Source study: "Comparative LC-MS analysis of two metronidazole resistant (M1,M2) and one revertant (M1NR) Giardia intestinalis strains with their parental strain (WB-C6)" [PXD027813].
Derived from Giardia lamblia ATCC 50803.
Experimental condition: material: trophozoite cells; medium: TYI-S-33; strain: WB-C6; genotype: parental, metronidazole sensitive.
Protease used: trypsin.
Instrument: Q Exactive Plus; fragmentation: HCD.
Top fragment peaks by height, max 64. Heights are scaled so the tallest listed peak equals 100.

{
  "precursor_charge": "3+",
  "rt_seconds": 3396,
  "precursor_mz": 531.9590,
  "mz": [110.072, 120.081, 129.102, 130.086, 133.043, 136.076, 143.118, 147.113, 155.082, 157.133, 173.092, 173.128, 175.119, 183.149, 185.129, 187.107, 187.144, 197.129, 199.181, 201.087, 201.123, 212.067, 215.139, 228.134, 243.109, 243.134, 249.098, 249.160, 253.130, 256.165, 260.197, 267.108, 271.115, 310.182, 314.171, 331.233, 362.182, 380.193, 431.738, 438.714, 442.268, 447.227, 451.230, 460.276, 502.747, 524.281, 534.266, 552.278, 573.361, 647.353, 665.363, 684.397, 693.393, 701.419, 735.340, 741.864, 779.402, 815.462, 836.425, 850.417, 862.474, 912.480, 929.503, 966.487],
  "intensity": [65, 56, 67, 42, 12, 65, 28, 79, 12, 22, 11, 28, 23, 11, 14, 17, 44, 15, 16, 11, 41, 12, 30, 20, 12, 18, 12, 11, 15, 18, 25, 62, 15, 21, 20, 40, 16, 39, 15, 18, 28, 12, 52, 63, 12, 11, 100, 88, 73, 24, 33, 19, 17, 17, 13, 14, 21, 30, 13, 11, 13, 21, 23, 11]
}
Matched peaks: 534.27: b5-H2O, 552.28: b5, 147.11: y1, 573.36: y5, 129.10: y1-H2O, 110.07: immonium H, 460.28: y4, 267.11: b2, 451.23: b4, 187.14: int. TL-CO, 130.09: y1-NH3, 331.23: y3, 380.19: b3, 665.36: b6, 215.14: int. TL, 815.46: y7, 442.27: y4-H2O, 260.20: y2, 647.35: b6-H2O, 929.50: y8, 157.13: int. IA-CO, 912.48: y8-NH3, 779.40: b7, 228.13: int. LN, 314.17: int. EIA, 684.40: y6-NH3, 438.71: b8-NH3 2+, 243.13: int. EI, 701.42: y6, 362.18: b3-H2O, 197.13: int. TL-H2O, 185.13: int. IA, 502.75: b9-NH3 2+, 447.23: b8 2+, 155.08: int. AT-H2O, 249.10: b2-H2O, 243.11: int. NQ, 173.09: int. AT, 524.28: a5, 201.09: int. EA
Interpretation: HEIATLNNQIEALK
Match confidence: very strong, 99%
Mods: none; Elemental formula: C69H116N20O23; Monoisotopic mass: 1592.8522 Da; Precursor error: +1.8 ppm; From protein: Uncharacterized protein (GL50803_006464, A8B467); Residues: 1039-1052; Organism: Giardia intestinalis; Residues whose order the peaks leave open: H1-E2